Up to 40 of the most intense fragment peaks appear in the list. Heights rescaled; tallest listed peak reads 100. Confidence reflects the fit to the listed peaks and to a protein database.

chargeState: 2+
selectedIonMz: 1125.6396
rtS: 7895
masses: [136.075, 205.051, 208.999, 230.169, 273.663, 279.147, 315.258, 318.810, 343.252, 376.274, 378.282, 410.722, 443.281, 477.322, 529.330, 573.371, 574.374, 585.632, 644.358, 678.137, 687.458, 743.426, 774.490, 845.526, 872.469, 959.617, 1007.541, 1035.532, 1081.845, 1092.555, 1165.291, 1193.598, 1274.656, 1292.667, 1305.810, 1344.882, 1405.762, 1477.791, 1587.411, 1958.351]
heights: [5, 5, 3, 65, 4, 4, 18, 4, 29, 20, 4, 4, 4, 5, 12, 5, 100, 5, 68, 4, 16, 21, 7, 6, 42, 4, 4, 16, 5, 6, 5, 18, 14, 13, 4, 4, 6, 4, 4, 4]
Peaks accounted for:
y1: 376.274
y2: 477.322
y3: 574.374
y4: 687.458
y5: 774.490
y6: 845.526
b1: 343.252
b2: 529.330
b3: 644.358
b4: 743.426
b5: 872.469
b6: 1035.532
b7: 1092.555
b8: 1193.598
b9: 1292.667
b10: 1405.762
b9-H2O: 1274.656
a1: 315.258
a6: 1007.541
imm(Y): 136.075
tag ion: 230.169
Best hit: [TMT6plex]-IWDVEYGTVIASIPTK[TMT6plex] - very strong
Chemical formula: C100[13C]8H170N20[15N]2O29
Calculated monoisotopic mass: 2249.2713 Da
Intensity explained: 86%
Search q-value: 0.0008
Protein match: Eukaryotic translation initiation factor 3 subunit I (eIF3i, O02195)
Position in protein: 78-93
Observed mass: 2249.265 Da

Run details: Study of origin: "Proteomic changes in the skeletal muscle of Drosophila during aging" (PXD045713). Derived from Drosophila melanogaster. Sample conditions: run type: fraction series; strain: w1118; material: thorax (skeletal muscle), male; mixed conditions: age 1 week and 8 weeks; fraction: 4. Protease used: trypsin. Fragment spectra were generated by HCD and measured on Orbitrap Fusion.